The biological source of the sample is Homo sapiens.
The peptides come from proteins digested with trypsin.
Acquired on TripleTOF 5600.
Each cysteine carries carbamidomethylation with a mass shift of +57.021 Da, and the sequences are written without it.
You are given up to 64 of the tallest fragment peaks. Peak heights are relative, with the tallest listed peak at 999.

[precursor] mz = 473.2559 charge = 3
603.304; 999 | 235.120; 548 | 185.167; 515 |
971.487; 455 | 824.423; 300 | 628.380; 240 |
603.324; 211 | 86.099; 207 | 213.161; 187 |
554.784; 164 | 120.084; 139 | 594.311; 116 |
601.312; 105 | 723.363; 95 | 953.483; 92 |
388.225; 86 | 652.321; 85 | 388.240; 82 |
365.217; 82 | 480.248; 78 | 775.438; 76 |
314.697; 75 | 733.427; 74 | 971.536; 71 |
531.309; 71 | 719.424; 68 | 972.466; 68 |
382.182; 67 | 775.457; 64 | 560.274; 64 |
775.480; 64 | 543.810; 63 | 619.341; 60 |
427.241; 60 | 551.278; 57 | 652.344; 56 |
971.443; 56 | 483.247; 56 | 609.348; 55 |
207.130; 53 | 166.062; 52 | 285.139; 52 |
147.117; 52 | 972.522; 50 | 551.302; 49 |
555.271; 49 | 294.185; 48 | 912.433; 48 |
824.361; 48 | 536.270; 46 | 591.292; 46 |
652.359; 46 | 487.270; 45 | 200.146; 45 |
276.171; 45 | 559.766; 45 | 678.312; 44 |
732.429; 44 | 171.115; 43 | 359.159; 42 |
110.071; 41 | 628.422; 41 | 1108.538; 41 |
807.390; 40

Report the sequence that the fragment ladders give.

With a charge of 3+, the precursor at m/z 473.2559 amounts to 1416.746 Da as a neutral molecule.

y ladder, read from the C-terminal end, beginning with water plus a proton (19.018):
y2 294.185: +275.167 = tentatively F + K, order unknown
y3 365.217: +71.032 = A
y4 480.248: +115.031 = D
y5 551.278: +71.030 = A
y6 652.321: +101.043 = T
y7 723.363: +71.042 = A
y8 824.423: +101.060 = T
y9 971.487: +147.064 = F
y10 1108.538: +137.051 = H
End of the y ladder to MH+: 309.22 = a gap (residues unknown)

Partial sequence: <309.22>HFTATADA<275.167>.

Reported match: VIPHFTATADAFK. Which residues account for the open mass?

- VIP: calculated 309.205, observed 309.22
- FK: calculated 275.163, observed 275.167
Its calculated mass is 1416.740 Da, and the precursor gives 1416.746.

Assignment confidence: 99%
Identified fragments: L/I immonium at 86.099; H immonium at 110.071; F immonium at 120.084; a2 at 185.167; b2 at 213.161; int(PH) at 235.120; y2-H2O at 276.171; y2 at 294.185; int(ATAD) at 359.159; y3 at 365.217; y4 at 480.248; y5 at 551.278; y10^2 at 554.784; y11^2 at 603.304; y6 at 652.321; y7 at 723.363; y8-NH3 at 807.390; y8 at 824.423; y9-H2O at 953.483; y9 at 971.487; y10 at 1108.538